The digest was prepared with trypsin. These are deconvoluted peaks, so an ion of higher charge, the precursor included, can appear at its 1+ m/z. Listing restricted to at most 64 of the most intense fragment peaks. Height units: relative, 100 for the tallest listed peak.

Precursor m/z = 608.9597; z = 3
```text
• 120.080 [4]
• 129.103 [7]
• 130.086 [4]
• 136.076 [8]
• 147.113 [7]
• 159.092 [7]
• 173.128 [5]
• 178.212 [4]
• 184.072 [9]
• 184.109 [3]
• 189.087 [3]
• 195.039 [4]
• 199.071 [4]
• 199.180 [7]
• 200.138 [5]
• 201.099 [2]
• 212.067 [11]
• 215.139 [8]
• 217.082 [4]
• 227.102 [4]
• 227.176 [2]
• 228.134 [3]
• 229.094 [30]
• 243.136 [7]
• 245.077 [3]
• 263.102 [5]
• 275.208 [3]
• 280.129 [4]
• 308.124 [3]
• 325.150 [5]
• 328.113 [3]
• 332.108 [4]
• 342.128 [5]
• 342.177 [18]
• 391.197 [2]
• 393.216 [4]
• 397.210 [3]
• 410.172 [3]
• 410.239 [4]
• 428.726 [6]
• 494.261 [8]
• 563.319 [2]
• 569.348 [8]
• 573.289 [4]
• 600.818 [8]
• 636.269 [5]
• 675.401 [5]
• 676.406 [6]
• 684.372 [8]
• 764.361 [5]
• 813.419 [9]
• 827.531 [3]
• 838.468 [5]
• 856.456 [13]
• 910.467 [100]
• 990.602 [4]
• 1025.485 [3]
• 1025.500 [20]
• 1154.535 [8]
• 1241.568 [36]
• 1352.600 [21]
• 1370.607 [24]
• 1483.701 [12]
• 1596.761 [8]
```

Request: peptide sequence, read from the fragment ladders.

The precursor m/z of 608.9597 at charge 3+ translates to a neutral mass of 1823.857 Da.

y ladder, starting at 19.018 for water plus a proton, read from the C-terminus:
y1 147.113: +128.095 = K
y2 275.208: +128.095 = K
y4 569.348: +294.140 = possibly F + F
y5 684.372: +115.024 = D
y6 813.419: +129.047 = E
y7 910.467: +97.048 = P
y8 1025.500: +115.033 = D
y9 1154.535: +129.035 = E
y10 1241.568: +87.033 = S
y11 1370.607: +129.039 = E
y12 1483.701: +113.094 = L/I
Gap from the last y ion to MH+: 341.16 = a stretch of undetermined residues

b ladder, starting at 1.007 for a proton, read from the N-terminus:
b2 229.094: +228.087 = a gap consistent with M + P, or N + N
b3 342.177: +113.083 = L/I

Putting the steps together: [228.087 Da]LLESEDPED[294.140 Da]KK. This is not a full sequence. L stands for leucine or isoleucine, which have the same mass.

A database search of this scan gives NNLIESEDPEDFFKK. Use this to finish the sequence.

Gap 228.087 -> NN (228.086)
Gap 294.140 -> FF (294.137)
Whole peptide: calculated 1823.858 Da, measured 1823.857.

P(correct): 99%
Annotation:
* 147.11 = y1 +K
* 275.21 = y2 +K
* 569.35 = y4 +FF
* 684.37 = y5 +D
* 813.42 = y6 +E
* 910.47 = y7 +P
* 1025.50 = y8 +D
* 1154.54 = y9 +E
* 1241.57 = y10 +S
* 1370.61 = y11 +E
* 1483.70 = y12 +I
* 1596.76 = y13 +L
* 229.09 = b2 +NN
* 342.18 = b3 +L
* 129.10 = y1-H2O
* 130.09 = y1-NH3
* 1352.60 = y11-H2O
* 212.07 = b2-NH3
* 325.15 = b3-NH3
* 201.10 = a2
* 189.09 = int(ES-CO)
* 199.07 = int(ES-H2O)
* 199.18 = int(LI-CO)
* 200.14 = int(NL-CO)
* 215.14 = int(IE-CO)
* 217.08 = int(ES)
* 227.10 = int(PE)
* 227.18 = int(LI)
* 228.13 = int(NL)
* 243.14 = int(IE)
* 245.08 = int(ED)
* 263.10 = int(DF)
* 332.11 = int(SED)
* 342.13 = int(EDP)
* 410.17 = int(DFF)
* 636.27 = int(PEDFF)
* 764.36 = int(PEDFFK)
* 120.08 = imm. F